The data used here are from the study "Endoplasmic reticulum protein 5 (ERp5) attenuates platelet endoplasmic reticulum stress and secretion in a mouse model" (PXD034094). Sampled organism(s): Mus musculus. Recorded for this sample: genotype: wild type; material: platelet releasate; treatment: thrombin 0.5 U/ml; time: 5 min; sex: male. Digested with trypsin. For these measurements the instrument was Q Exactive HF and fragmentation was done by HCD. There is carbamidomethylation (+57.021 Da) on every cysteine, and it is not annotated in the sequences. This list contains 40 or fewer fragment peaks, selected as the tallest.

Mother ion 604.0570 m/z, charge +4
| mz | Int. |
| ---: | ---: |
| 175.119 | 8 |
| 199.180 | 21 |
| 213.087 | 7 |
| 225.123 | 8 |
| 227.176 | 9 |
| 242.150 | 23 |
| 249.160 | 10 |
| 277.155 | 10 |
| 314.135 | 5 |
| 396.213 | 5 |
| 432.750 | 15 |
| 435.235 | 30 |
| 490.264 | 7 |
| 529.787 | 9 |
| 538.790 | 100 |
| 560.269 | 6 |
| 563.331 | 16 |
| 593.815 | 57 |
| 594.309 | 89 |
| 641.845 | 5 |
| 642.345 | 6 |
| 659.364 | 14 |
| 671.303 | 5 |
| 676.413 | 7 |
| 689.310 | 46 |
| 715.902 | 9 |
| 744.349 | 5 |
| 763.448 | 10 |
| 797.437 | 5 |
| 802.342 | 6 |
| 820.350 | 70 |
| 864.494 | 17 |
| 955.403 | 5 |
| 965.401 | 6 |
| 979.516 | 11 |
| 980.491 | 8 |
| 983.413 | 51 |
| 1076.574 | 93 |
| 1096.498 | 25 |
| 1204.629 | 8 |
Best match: KGGETSEMYLIQPDTSIKPYR
Assignment confidence: 0.99
Lower-ranked matches: none
PTMs: none
Calculated mass: 2412.1995 Da
Bond coverage: 14 of 20
Organism: Mus musculus
Measured neutral mass: 2412.199 Da
Peak assignments: [(175.12, "y1"), (435.24, "y3"), (563.33, "y4"), (676.41, "y5"), (763.45, "y6"), (864.49, "y7"), (432.75, "y7++"), (979.52, "y8"), (490.26, "y8++"), (1076.57, "y9"), (538.79, "y9++"), (1204.63, "y10"), (659.36, "y11++"), (715.90, "y12++"), (797.44, "y13++"), (560.27, "b6"), (689.31, "b7"), (820.35, "b8"), (983.41, "b9"), (1096.50, "b10"), (529.79, "y9-H2O++"), (593.82, "y10-H2O++"), (594.31, "y10-NH3++"), (671.30, "b7-H2O"), (802.34, "b8-H2O"), (965.40, "b9-H2O"), (199.18, "internal LI-CO"), (213.09, "internal PD"), (227.18, "internal LI"), (242.15, "internal IQ"), (249.16, "internal YL-CO"), (277.16, "internal YL"), (314.14, "internal PDT"), (642.35, "internal PDTSIK")]